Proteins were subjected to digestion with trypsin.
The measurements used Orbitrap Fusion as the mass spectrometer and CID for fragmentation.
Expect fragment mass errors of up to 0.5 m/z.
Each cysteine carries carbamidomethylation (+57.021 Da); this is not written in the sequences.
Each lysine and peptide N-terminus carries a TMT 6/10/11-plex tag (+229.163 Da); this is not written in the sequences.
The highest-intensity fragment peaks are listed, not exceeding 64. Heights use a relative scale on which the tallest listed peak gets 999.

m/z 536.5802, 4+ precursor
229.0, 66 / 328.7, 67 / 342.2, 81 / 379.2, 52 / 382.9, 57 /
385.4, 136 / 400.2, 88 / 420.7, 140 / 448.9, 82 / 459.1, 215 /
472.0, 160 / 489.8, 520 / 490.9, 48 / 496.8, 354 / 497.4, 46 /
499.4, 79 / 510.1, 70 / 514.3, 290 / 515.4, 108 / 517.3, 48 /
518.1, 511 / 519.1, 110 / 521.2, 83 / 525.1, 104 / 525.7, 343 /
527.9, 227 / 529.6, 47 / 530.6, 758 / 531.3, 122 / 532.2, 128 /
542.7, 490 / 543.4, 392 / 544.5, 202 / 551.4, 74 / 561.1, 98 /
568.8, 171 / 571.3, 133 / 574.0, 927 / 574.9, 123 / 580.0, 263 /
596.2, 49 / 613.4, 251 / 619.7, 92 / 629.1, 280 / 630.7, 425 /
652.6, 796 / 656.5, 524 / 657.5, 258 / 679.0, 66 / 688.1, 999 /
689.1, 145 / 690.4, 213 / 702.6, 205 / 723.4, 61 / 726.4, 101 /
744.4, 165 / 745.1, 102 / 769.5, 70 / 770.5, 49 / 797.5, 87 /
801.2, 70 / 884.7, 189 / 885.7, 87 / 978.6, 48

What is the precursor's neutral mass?
The expression (m/z − 1.00728) × 4 evaluates to 2142.292 Da.

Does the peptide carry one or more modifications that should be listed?
No, none.

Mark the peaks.
y8+++: 420.7
y5++: 448.9
y9+++: 459.1
y10+++: 496.8
b7++: 499.4
y2-H2O: 514.3
y6++: 530.6
b8++: 542.7
b3: 543.4
y7++: 574.0
y8++: 630.7
b4: 656.5
b4 isotope: 657.5
y9-H2O++: 679.0
y9++: 688.1
y10++: 744.4
b5: 769.5
b12-H2O++: 797.5
y11++: 801.2
b6 or b13++: 884.7

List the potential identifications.
SLILLDLSYNHLRK
Confidence: secure